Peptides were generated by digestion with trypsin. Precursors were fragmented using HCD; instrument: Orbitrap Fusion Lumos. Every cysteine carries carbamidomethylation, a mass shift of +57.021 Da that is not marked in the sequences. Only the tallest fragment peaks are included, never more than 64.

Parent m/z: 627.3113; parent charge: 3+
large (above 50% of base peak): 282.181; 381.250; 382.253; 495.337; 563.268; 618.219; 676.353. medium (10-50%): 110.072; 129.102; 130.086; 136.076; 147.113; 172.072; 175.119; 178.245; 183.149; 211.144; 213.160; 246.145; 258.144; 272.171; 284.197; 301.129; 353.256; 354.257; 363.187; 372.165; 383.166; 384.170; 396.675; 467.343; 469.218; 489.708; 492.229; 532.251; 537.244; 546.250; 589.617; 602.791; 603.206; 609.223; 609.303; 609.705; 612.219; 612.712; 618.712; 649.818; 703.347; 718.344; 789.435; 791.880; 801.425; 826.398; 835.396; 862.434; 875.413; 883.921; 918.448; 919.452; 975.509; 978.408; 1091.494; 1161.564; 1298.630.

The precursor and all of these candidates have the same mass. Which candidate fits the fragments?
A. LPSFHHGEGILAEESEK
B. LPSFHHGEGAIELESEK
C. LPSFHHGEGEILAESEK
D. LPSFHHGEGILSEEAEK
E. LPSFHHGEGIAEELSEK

Choose C, LPSFHHGEGEILAESEK. How many b and y ions match? 12 for A, 12 for B, 18 for C, 10 for D and 11 for E.

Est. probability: 0.99
Interpreted peaks: 147.113 y1; 363.187 y3; 492.229 y4; 563.268 y5; 676.353 y6; 789.435 y7; 975.509 y9; 1161.564 y11; 1298.630 y12; 649.818 y12(2+); 718.344 y13(2+); 791.880 y14(2+); 835.396 y15(2+); 883.921 y16(2+); 589.617 y16(3+); 211.144 b2; 1091.494 b10; 546.250 b10(2+); 602.791 b11(2+); 129.102 y1-18; 130.086 y1-17; 258.144 y2-18; 826.398 y15-18(2+); 875.413 y16-17(2+); 537.244 b10-18(2+); 183.149 a2; 372.165 internal-SFH; 469.218 internal-PSFH; 110.072 imm H